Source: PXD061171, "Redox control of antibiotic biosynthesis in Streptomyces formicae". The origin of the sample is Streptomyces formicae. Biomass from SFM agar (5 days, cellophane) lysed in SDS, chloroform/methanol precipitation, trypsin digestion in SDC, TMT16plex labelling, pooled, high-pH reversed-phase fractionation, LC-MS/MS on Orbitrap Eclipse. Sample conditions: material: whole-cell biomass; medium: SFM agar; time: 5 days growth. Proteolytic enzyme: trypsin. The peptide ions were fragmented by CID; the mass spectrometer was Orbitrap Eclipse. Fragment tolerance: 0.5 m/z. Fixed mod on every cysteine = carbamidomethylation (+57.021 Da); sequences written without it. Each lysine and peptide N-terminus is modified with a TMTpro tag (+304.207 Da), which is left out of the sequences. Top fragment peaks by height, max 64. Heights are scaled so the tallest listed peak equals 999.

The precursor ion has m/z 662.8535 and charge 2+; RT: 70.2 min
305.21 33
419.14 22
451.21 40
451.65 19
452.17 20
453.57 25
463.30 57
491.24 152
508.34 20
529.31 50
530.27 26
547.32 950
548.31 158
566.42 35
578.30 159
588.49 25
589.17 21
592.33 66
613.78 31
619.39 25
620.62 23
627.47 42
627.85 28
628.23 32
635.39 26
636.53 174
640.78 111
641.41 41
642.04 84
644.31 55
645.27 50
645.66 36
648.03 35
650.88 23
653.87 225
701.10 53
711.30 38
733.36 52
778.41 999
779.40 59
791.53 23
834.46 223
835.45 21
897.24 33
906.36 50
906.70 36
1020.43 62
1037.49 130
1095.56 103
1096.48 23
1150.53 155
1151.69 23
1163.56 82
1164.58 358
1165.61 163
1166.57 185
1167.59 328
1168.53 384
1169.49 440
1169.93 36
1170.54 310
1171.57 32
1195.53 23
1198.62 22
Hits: {"WTADQMLR": 0.99}
Bond coverage: 6 of 7
Order not shown by the fragments: A3-D4
Interpreted peaks:
419.14	y3
463.30	a1
491.24	b1
529.31	y4-H2O
547.32	y4
548.31	y4 iso1
592.33	b2
635.39	a3
644.31	y5-H2O
653.87	p-H2O²⁺
733.36	y6
778.41	b4
779.40	b4 iso1
834.46	y7
835.45	y7 iso1
906.36	b5
1020.43	b6-NH3
1037.49	b6
1150.53	b7
1151.69	b7 iso1